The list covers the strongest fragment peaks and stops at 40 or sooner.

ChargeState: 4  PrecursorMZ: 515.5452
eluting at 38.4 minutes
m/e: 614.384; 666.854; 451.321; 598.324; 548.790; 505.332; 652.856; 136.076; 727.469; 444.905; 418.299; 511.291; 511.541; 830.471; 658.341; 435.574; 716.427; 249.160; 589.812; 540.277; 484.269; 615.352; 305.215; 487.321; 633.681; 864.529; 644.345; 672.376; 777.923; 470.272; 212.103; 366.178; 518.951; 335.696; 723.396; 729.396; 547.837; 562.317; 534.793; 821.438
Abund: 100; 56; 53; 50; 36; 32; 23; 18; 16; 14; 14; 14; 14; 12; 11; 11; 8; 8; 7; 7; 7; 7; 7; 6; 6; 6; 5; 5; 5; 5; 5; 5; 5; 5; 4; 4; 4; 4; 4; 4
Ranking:
1) [TMTpro]-LSPNNHEVHIYK[TMTpro], probability 99%
Mods: a TMTpro tag on the N-terminus and a TMTpro tag on K12; Calculated mass: 2058.1508 Da; Error: +0.5 ppm; Measured neutral mass: 2058.152 Da; Termini: one end was not made by the enzyme; Order not fixed by the main ion series: none
Identified fragments:
136.076,immonium Y
212.103,int. PN
305.215,tag ion
366.178,int. HEV
418.299,b1
444.905,b9 3+
451.321,y1
484.269,b6 2+
487.321,b2-H2O
505.332,b2
511.291,parent-NH3 4+
511.541,parent-NH3 4+ 13C
518.951,y10 3+
540.277,b7-NH3 2+
548.790,b7 2+
589.812,b8-NH3 2+
598.324,b8 2+
614.384,y2
615.352,y7 2+
658.341,b9-NH3 2+
666.854,b9 2+
672.376,y8 2+
716.427,b4
723.396,b10 2+
727.469,y3
729.396,y9 2+
777.923,y10 2+
821.438,y11 2+
830.471,b5
864.529,y4

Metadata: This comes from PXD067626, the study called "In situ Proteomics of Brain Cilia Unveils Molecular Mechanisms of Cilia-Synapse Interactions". The sample is from Mus musculus. Sample details: extract: streptavidin-enriched biotinylated proteins; fraction: fraction 7. Peptides were produced with trypsin as the protease. Which fragmentation method? HCD.